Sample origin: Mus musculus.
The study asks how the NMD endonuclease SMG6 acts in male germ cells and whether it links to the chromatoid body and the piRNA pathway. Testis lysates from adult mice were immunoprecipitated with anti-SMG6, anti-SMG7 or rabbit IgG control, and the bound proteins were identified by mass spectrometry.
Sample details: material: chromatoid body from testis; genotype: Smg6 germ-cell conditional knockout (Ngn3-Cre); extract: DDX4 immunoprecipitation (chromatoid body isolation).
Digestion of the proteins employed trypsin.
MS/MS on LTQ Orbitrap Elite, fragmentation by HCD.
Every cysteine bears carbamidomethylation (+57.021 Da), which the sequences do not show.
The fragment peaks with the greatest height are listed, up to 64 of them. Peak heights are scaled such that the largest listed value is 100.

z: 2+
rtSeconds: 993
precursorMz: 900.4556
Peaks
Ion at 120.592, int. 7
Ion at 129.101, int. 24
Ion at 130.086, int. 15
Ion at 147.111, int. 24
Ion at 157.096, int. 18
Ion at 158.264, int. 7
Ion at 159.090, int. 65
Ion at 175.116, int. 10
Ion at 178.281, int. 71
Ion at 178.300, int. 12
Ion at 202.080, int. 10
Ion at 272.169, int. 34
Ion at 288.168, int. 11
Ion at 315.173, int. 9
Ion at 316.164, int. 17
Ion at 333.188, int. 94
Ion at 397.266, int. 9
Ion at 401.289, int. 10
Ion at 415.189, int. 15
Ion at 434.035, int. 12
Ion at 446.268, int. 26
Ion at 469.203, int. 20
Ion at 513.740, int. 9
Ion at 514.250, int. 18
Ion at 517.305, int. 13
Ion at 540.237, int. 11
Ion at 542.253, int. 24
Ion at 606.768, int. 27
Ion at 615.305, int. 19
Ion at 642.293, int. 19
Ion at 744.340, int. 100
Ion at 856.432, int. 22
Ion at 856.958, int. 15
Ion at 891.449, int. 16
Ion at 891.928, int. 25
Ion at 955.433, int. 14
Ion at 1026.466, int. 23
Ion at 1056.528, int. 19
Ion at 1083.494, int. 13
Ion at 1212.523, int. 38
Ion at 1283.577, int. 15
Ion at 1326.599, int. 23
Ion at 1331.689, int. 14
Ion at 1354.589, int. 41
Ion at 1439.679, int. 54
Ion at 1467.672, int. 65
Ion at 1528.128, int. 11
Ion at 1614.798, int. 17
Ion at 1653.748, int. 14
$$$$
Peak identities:
y1-H2O	129.101
y1-NH3	130.086
y1	147.111
imm. W	159.090
y2-NH3	316.164
y2	333.188
b3	415.189
y3	446.268
b10^2+	513.740
b4	514.250
y4	517.305
b11^2+	542.253
b12^2+	606.768
b5	615.305
b13^2+	642.293
b6	744.340
precursor-H2O^2+	891.449
precursor-NH3^2+	891.928
b9	955.433
b10	1026.466
y11	1056.528
b11	1083.494
b12	1212.523
b13	1283.577
b14	1354.589
b15	1467.672
b16	1653.748
Candidate peptides:
1. REEVTEPGGAGEAALWK, 0.90
Molecular formula: C78H122N22O27; Monoisotopic mass: 1798.8850 Da; Intensity explained: 66%; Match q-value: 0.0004; From protein: Tudor and KH domain-containing protein (Tdrkh, Q80VL1); Position in protein: 222-238; Order not shown by the fragments: R1-E3, P7-G9